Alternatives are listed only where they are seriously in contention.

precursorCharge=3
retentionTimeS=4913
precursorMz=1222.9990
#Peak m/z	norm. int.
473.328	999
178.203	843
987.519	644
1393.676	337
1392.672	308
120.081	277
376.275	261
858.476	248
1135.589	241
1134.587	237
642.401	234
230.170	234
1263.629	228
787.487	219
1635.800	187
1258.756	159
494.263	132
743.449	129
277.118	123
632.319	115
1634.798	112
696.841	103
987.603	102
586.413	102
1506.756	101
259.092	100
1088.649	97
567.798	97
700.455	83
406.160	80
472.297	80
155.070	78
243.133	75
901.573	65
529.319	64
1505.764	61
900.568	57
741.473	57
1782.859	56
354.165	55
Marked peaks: imm(F) = 120.081, intact tag = 230.170, int. EL = 243.133, int. EE = 259.092, int. EF = 277.118, y1 = 376.275, int. EFE = 406.160, b2 = 472.297, y2 = 473.328, b3 = 529.319, y3 = 586.413, b4 = 642.401, y4 = 700.455, b5 = 743.449, y5 = 787.487, b6 = 858.476, y6 = 900.568, y6 iso1 = 901.573, b7 = 987.519, y7 = 987.603, y8 = 1088.649, b8 = 1134.587, b8 iso1 = 1135.589, y10 = 1258.756, b9 = 1263.629, b10 = 1392.672, b10 iso1 = 1393.676, b11 = 1505.764, b11 iso1 = 1506.756, b12 = 1634.798, b12 iso1 = 1635.800
Candidate: [+229.1629]-IEGLTDEFEELEFLSTINVGLTSISNLPK[+229.1629], secure
Modifications: a TMT 6/10/11-plex tag on the N-terminus and a TMT 6/10/11-plex tag on K29
Molecular formula: C160[13C]8H270N34[15N]2O54
Calculated monoisotopic mass: 3665.9697 Da
Share of listed intensity explained: 80%
Bond coverage: 20 of 28
Protein's organism: Mus musculus
Order not shown by the fragments: I1-E2, F13-V19, G20-L21

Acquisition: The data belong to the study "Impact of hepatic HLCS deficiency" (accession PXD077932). The sample analysed here came from Mus musculus. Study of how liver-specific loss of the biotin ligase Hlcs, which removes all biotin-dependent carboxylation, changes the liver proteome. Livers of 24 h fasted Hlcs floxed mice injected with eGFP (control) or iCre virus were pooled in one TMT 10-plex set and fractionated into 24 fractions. Sample details: run type: fraction series; material: liver; genotype: Hlcs floxed; time: 24 h fasted; tmt mix: eGFP-injected control and iCre-injected Hlcs liver knockout; fraction: 10. Cleavage enzyme: trypsin. How were the spectra acquired? On Orbitrap Fusion Lumos, using HCD.